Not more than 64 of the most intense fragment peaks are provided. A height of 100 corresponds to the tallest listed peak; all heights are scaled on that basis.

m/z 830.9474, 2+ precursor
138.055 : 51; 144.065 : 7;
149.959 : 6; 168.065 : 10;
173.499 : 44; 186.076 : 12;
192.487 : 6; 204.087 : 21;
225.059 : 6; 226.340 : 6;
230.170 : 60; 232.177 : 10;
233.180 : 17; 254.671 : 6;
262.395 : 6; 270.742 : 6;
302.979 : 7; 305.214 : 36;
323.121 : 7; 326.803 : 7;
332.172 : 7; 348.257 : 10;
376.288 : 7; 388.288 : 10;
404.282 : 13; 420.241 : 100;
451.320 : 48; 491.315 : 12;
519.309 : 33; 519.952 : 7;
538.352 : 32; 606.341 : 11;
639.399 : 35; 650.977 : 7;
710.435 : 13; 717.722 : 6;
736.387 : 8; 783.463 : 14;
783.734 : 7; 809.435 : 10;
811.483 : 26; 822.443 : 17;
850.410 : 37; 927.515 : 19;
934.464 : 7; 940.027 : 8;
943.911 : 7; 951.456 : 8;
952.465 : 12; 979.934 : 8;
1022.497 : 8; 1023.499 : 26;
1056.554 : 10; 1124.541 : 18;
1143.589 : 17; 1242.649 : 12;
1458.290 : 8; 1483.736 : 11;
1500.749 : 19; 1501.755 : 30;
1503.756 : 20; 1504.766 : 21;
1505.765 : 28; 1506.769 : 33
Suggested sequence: (+304.21)-DVSEDTATSK(+304.21) - near certain, 99%
Modifications: a TMTpro tag on the N-terminus and a TMTpro tag on K10; Precursor error: -0.6 ppm; Backbone bonds with an ion: 8 of 9; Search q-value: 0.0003; Protein: Similar to RalBP1 associated Eps domain containing protein 2 (RalBP1-interacting protein 2) (Predicted) (Reps2, A6K2P2); Species: Rattus norvegicus; Neutral mass: 1659.880 Da
Assigned peaks: 420.24 is b1, 451.32 is y1, 850.41 is b5, 305.21 is tag ion, 639.40 is y3, 519.31 is b2, 538.35 is y2, 811.48 is y5, 710.44 is y4, 491.32 is a2, 606.34 is b3, 1022.50 is b7, 951.46 is b6

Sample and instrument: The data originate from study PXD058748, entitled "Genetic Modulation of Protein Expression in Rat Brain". The material is from Rattus norvegicus. The sample: material: whole brain. Peptides were generated by digestion with trypsin. Instrument and fragmentation method: Orbitrap Fusion, HCD.